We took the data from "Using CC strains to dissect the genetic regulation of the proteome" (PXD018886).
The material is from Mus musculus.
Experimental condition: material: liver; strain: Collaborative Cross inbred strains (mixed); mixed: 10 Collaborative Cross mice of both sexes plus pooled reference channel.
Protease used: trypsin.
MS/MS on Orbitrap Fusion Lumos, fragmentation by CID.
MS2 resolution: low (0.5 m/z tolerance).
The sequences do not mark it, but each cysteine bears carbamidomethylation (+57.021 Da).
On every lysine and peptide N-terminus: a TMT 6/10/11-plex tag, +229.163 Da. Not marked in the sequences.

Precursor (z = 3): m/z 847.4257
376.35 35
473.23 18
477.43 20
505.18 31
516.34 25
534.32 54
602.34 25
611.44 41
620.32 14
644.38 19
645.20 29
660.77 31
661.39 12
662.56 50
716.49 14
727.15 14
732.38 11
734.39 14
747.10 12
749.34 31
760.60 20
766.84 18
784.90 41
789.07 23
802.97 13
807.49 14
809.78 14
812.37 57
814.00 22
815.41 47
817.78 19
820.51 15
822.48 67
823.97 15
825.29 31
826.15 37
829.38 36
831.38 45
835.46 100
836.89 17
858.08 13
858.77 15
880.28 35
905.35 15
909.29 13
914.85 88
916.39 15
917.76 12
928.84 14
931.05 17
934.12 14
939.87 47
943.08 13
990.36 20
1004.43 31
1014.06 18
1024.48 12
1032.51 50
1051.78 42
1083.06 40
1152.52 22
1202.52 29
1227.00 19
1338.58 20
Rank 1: QFPFMGSQSVDDFYQGTK
Certainty: very high, 99%
Modified residues: only the fixed ones
Formula: C110[13C]8H172N24[15N]2O34S
Error: +3.7 ppm
Bonds covered: 15 of 17
Organism: Mus musculus
Fragment ions:
m/z 376.35: y1
m/z 477.43: y2 or a2
m/z 505.18: b2
m/z 516.34: y3-H2O
m/z 534.32: y3
m/z 602.34: b3
m/z 611.44: b9-H2O++
m/z 620.32: b9++
m/z 644.38: y4-H2O
m/z 660.77: b10-H2O++
m/z 662.56: y4
m/z 727.15: b11++
m/z 732.38: b4-NH3
m/z 749.34: b4
m/z 784.90: b12++
m/z 807.49: y5-H2O
m/z 825.29: y5
m/z 831.38: y13++
m/z 858.77: b13++
m/z 880.28: b5
m/z 931.05: b14-H2O++
m/z 939.87: b14++
m/z 1004.43: b15++
m/z 1024.48: b7
m/z 1032.51: b16++
m/z 1083.06: b17++
m/z 1152.52: b8
m/z 1202.52: y8
m/z 1338.58: b10